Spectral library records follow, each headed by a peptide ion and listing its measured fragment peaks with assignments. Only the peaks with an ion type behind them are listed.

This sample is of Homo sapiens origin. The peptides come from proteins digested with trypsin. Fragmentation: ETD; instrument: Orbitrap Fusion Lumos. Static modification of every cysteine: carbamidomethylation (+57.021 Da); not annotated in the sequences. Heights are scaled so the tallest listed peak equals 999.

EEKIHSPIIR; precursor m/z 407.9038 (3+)
159.100/678 z1+,
175.119/79 y1+,
272.185/103 z2+,
276.120/264 c2+,
288.202/13 y2+,
385.268/30 z3+,
404.215/131 c3+,
474.300/79 z8++,
517.300/354 c4+,
538.822/774 z9++,
569.355/301 z5+,
654.358/318 c5+,
706.413/318 z6+,
722.434/44 y6+,
819.498/133 z7+,
835.516/13 y7+,
838.444/51 c7+,
947.592/286 z8+,
951.528/116 c8+,
963.608/45 y8+,
1064.610/999 c9+,
1076.632/55 z9+,
1077.641/398 z9+H+
Conf.: firm, 99%

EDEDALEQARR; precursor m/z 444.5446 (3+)
159.100/727 z1+,
315.202/245 z2+,
386.239/168 z3+,
391.146/63 c3+,
471.749/139 z8++,
514.298/79 z4+,
536.270/251 z9++,
593.784/221 z10++,
690.297/62 c6+,
756.426/29 z6+,
819.344/56 c7+,
942.489/87 z8+,
943.497/496 z8+H+,
947.396/154 c8+,
958.502/35 y8+,
959.509/38 y8+ isotope,
1018.436/277 c9+,
1071.530/38 z9+,
1072.541/257 z9+H+,
1174.536/999 c10+,
1187.565/136 z10+H+
Conf.: firm, 99%

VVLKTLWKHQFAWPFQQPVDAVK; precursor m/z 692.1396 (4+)
230.163/73 z2+,
301.201/803 z3+,
416.228/396 z4+,
457.351/723 c4+,
558.400/290 c5+,
561.859/138 c9++,
625.893/424 c10++,
671.485/133 c6+,
699.428/921 c11++,
734.948/203 c12++,
740.408/902 z7+,
851.140/85 z21+++,
857.564/498 c7+,
868.468/593 z8+,
876.511/300 c14++,
879.488/246 c22+++,
884.152/137 z22+++,
891.451/470 z15++,
950.047/732 c15++,
955.495/643 z16++,
985.659/396 c8+,
1014.075/999 c16++,
1016.541/128 z9+H+,
1048.531/134 z17++,
1049.038/211 z17++ isotope,
1105.078/319 z18++,
1155.608/611 z19++,
1176.165/463 c19++,
1233.678/697 c20++,
1298.679/134 z11+,
1318.733/94 c22++,
1516.777/213 z13+,
1644.829/77 z14+,
1645.839/103 z14+H+,
1910.985/122 z16+H+
Conf.: firm, 99%

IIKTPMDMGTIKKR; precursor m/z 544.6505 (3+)
159.100/688 z1+,
287.196/999 z2+,
372.299/225 c3+,
415.291/273 z3+,
528.380/376 z4+,
629.417/221 z5+,
630.436/154 z5+H+,
686.445/141 z6+,
695.379/454 z12++,
701.443/308 c6+,
751.924/756 z13++,
932.508/304 z8+,
1004.530/436 c9+,
1105.577/229 c10+,
1218.666/331 c11+,
1261.658/269 z11+,
1262.668/379 z11+H+,
1346.760/801 c12+,
1390.759/381 z12+H+,
1474.858/926 c13+,
1503.844/302 z13+H+
Conf.: firm, 99%

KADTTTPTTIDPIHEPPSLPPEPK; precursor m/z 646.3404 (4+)
131.095/98 z1+,
146.129/194 c1+,
217.166/689 c2+,
332.194/875 c3+,
357.191/380 z3+,
433.242/489 c4+,
534.291/748 c5+,
537.784/217 z10++,
567.314/226 y5+,
606.319/189 z11++,
662.856/206 z12++,
664.382/598 z6+,
732.393/300 c7+,
751.410/148 z7+,
755.400/493 c14++,
768.898/713 z14++,
825.439/232 z15++,
833.441/999 c8+,
875.962/860 z16++,
916.970/99 c17++,
926.491/386 z17++,
960.492/854 c18++,
1025.536/821 z19++,
1047.571/679 c10+,
1074.561/362 z10+,
1076.062/469 z20++,
1076.565/732 z20++ isotope,
1114.086/570 c21++,
1126.585/820 z21++,
1184.099/650 z22++,
1219.621/307 z23++,
1227.133/384 c23++,
1259.653/124 c12+,
1372.728/170 c13+,
1509.796/129 c14+,
1510.808/148 c14+ isotope,
1537.795/282 z14+H+
Conf.: firm, 99%